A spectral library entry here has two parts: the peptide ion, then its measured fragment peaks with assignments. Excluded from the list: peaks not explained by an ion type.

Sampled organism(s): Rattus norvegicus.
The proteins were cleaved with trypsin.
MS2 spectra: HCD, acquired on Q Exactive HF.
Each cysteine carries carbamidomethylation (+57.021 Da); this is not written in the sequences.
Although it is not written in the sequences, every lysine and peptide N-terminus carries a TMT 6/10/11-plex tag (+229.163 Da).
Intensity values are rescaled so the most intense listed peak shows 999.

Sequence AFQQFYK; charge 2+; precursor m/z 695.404
101.072|43 = imm. Q;
120.081|224 = imm. F;
136.076|131 = imm. Y;
230.171|999 = tag ion;
273.214|143 = a1;
301.207|330 = b1;
376.275|578 = y1;
420.285|43 = a2;
448.280|129 = b2;
522.307|89 = y2-NH3;
539.345|132 = y2;
548.346|51 = a3;
576.337|153 = b3;
686.407|150 = y3;
686.900|145 = precursor-NH3++;
704.403|120 = b4;
797.460|39 = y4-NH3;
814.465|74 = y4;
851.473|155 = b5;
925.503|48 = y5-NH3;
942.525|49 = y5;
1014.532|93 = b6;
1089.607|149 = y6
Posterior probability: 0.99